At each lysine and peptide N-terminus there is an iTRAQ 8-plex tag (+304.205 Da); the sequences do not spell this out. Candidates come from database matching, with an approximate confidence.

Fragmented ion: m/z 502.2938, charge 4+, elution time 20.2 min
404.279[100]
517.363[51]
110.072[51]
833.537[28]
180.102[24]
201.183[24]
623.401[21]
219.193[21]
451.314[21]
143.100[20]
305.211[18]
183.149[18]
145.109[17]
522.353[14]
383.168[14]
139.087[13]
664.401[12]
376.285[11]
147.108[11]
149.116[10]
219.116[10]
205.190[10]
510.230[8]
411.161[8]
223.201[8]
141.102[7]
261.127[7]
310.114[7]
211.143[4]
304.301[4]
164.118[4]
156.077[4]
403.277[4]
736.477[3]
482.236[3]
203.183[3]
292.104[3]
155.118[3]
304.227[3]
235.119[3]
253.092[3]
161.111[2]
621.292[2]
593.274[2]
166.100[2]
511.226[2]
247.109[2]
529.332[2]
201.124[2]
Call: VIM[Oxidation]VTGDHPITAK (0.99)
Theoretical neutral mass: 2005.1492 Da
Precursor error: -1.5 ppm
Bonds covered: 8 of 12
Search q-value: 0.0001
Ions assigned:
110.072,immonium H
183.149,internal PI-CO
201.124,internal VT
211.143,internal PI
219.116,internal M[Oxidation]V-CO
235.119,internal HP
247.109,internal M[Oxidation]V
253.092,internal DH
261.127,internal IM[Oxidation]
305.211,tag ion
310.114,internal GDH
376.285,a1
404.279,b1
411.161,internal TGDH
451.314,y1
517.363,b2
522.353,y2
623.401,y3
664.401,b3
736.477,y4
833.537,y5

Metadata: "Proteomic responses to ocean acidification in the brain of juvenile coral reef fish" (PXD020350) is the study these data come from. The sample is from Acanthochromis polyacanthus. Sample details: material: whole brain; time: juvenile, 5 weeks old; extract: protein, tryptic peptides, SCX fractionated; mixed channels: control and elevated CO2 (short-term, long-term, inter-generational) for sensitive and tolerant parental phenotypes. Proteins were digested with trypsin. Data were collected on Q Exactive HF.